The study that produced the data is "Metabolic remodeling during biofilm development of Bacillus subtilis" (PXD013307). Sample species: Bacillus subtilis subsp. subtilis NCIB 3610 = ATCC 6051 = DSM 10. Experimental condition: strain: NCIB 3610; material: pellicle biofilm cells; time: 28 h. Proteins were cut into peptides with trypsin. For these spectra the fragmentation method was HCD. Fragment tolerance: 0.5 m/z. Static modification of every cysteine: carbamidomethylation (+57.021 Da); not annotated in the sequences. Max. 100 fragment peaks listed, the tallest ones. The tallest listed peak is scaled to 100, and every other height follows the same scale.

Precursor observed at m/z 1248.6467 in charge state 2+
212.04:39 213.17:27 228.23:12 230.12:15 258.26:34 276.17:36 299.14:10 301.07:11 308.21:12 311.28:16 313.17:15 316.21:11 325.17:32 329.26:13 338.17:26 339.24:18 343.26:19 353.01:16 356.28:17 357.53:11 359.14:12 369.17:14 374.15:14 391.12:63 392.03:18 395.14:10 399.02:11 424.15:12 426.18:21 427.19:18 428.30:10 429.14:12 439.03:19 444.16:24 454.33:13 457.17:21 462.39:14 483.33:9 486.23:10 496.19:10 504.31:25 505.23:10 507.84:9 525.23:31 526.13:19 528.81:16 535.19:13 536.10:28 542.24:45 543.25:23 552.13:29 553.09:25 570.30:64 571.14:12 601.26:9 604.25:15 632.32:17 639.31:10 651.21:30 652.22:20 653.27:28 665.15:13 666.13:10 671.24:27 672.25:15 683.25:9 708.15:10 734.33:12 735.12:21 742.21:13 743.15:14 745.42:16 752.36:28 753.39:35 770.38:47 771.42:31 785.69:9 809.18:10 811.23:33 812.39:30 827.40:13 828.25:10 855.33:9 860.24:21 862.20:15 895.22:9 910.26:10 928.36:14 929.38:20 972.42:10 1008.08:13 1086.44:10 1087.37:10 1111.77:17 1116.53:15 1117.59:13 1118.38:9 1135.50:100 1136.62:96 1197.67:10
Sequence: KVQTITVGTGTQFPNICFIDEK
Confidence: 0.99
Other contenders: -
Modified residues: only the fixed ones
Molecular formula: C111H178N28O35S
Calculated monoisotopic mass: 2495.2730 Da
From protein: L-cystine-binding protein TcyK (tcyK, O34852)
Protein's organism: Bacillus subtilis
Measured neutral mass: 2495.279 Da
What each peak is: 276.17 y2 | 391.12 y3 | 504.31 y4 | 651.21 y5 | 811.23 y6 | 1135.50 y9 | 228.23 b2 | 356.28 b3 | 457.17 b4 | 570.30 b5 | 671.24 b6 | 770.38 b7 | 827.40 b8 | 928.36 b9 | 1086.44 b11 | 374.15 y3-NH3 | 486.23 y4-H2O | 338.17 b3-H2O | 653.27 b6-H2O | 752.36 b7-H2O | 753.39 b7-NH3 | 1197.67 b12-NH3 | 429.14 a4 | 542.24 a5 | 392.03 y3 M+1 | 505.23 y4 M+1 | 571.14 b5 M+1 | 672.25 b6 M+1